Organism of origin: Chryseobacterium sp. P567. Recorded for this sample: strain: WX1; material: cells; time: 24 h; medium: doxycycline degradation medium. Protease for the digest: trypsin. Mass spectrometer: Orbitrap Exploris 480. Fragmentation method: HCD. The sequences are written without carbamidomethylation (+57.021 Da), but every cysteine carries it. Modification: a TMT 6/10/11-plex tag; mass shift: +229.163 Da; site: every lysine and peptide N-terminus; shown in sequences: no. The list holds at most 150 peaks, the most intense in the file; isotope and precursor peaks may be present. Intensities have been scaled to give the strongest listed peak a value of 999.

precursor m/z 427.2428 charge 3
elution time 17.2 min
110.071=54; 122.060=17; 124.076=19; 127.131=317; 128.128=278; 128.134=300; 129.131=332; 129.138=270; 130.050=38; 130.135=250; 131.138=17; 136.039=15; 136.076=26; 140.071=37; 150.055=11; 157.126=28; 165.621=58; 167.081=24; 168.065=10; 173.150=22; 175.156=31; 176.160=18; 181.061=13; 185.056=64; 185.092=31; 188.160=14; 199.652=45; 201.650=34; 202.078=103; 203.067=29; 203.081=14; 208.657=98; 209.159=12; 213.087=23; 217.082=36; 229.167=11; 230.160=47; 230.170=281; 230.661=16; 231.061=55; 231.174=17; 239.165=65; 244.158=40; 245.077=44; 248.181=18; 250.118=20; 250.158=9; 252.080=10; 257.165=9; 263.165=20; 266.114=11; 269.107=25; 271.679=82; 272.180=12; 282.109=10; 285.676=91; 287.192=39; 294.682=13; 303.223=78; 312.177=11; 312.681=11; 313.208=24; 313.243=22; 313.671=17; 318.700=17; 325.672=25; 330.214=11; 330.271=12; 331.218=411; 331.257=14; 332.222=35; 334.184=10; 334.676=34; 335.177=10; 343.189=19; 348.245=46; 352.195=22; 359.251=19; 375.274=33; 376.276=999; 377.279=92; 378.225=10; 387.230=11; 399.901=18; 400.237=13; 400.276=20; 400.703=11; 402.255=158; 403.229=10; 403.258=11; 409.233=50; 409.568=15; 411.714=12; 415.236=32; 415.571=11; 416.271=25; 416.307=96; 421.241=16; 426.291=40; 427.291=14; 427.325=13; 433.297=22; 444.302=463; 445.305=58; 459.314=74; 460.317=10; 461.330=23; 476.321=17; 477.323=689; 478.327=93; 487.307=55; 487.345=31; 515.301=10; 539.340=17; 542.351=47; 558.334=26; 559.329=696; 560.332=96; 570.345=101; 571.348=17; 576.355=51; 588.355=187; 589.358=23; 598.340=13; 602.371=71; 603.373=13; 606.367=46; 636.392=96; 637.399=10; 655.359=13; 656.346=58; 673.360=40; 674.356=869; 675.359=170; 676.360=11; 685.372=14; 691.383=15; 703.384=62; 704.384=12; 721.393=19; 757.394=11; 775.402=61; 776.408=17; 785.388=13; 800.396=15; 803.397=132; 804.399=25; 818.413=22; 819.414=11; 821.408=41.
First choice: TIDDETK, probability 98%
Modifications: only the fixed ones
Formula: C49[13C]8H96N10[15N]2O20
Calculated mass: 1278.7073 Da
Error: -0.6 ppm
Neutral mass: 1278.707 Da
Explained peaks:
376.28: y1
674.36: b4
559.33: b3
477.32: y2
444.30: b2
331.22: b1
129.13: tag reporter
127.13: tag reporter
128.13: tag reporter
230.17: cleaved tag
128.13: tag reporter
129.14: tag reporter
130.14: tag reporter
588.36: y3-H2O
675.36: b4+i
803.40: b5
416.31: a2
560.33: b3+i
478.33: y2+i
377.28: y1+i
303.22: a1
459.31: y2-H2O
239.17: y2²⁺
703.38: y4-H2O
775.40: a5
445.31: b2+i
656.35: b4-H2O
231.06: internal-DD
230.16: y2-H2O²⁺
606.37: y3
245.08: internal-DE
217.08: internal-DE-CO
332.22: b1+i
203.07: internal-DD-CO
804.40: b5+i
589.36: y3-H2O+i
352.20: y4-H2O²⁺
818.41: y5-H2O
721.39: y4
359.25: y1-NH3
131.14: tag reporter
776.41: a5+i
231.17: cleaved tag+i
230.66: y2-H2O²⁺+i
421.24: precursor-H2O³⁺
294.68: y3-H2O²⁺
785.39: b5-H2O
704.38: y4-H2O+i
819.41: y5-H2O+i
676.36: b4+2i
460.32: y2-H2O+i